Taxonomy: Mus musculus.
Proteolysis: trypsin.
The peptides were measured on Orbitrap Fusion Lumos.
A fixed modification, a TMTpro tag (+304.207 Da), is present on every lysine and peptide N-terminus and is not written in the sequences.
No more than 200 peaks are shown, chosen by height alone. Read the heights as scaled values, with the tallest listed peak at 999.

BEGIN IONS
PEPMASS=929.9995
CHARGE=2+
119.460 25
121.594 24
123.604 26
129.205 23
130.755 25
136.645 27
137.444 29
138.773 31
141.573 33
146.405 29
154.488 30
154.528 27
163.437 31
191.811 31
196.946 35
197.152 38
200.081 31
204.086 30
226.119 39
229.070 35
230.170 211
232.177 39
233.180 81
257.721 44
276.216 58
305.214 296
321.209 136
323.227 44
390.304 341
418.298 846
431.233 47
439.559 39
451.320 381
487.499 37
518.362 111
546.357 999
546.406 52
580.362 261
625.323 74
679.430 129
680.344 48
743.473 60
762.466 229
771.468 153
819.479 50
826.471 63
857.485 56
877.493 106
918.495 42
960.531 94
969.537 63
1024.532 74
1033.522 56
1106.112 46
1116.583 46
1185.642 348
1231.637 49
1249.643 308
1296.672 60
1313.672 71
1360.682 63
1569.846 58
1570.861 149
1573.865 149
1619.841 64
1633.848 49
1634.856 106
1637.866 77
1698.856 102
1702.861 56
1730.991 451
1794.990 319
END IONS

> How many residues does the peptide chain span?
10 residues in total.

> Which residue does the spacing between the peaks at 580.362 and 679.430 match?
Delta = 99.068; match: valine (V) (residue mass 99.068).

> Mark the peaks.
int(QP) (226.119), cleaved tag (305.214), a1 (390.304), b1 (418.298), y1 (451.320), a2 (518.362), b2 (546.357), y2 (580.362), y3 (679.430), a4 (743.473), y4-CH4SO (762.466), b4 (771.468), y4 (826.471), y5-CH4SO (877.493), b5 (918.495), b6-CH4SO (969.537), y6-CH4SO (1024.532), b6 (1033.522), y8-CH4SO (1249.643)

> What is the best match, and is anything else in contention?
IQPQM[+15.9949]DM[+15.9949]VEK (prob. 99%)

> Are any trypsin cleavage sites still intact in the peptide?
The peptide contains none.

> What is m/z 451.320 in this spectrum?
That peak, m/z 451.320, is y1: the last residue (K), charge 1+.